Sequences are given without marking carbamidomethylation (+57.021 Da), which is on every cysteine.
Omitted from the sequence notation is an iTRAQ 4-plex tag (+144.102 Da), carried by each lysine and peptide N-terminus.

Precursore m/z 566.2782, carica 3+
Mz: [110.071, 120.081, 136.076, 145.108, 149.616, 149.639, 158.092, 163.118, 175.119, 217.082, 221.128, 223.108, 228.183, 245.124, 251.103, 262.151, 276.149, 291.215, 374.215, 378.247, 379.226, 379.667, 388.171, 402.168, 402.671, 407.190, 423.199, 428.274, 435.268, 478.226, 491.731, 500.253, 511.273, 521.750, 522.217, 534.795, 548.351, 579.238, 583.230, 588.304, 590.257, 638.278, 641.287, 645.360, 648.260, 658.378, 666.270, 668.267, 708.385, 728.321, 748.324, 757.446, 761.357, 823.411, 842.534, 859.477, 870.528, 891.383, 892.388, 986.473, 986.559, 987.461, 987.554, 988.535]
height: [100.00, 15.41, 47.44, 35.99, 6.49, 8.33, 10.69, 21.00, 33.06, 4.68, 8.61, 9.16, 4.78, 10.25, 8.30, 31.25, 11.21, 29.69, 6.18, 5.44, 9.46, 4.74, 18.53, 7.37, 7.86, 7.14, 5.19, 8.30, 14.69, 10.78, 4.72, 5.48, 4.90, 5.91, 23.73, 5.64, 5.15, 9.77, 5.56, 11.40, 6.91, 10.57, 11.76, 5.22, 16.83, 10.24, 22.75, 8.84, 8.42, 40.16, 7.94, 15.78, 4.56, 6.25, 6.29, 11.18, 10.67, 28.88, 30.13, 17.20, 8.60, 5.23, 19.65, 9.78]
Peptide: SNEDGTFTICHK, 90%
Mods: only the fixed ones; Chemical formula: C66[13C]6H113N19[15N]2O24S; Precursor error: -0.1 ppm; Intensity explained: 24%; Bond coverage: 5 of 11; Neutral mass: 1695.813 Da
Fragment matches: 110.071 = immonium H; 145.108 = whole tag; 291.215 = y1; 120.081 = immonium F; 588.304 = y3; 428.274 = y2; 748.324 = b6; 590.257 = b4

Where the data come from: Species: Mus musculus. Conditions of this sample: material: sperm; itraq mix: Cmtm4 knockout and wild type. Cleaved with trypsin. The instrument was Q Exactive.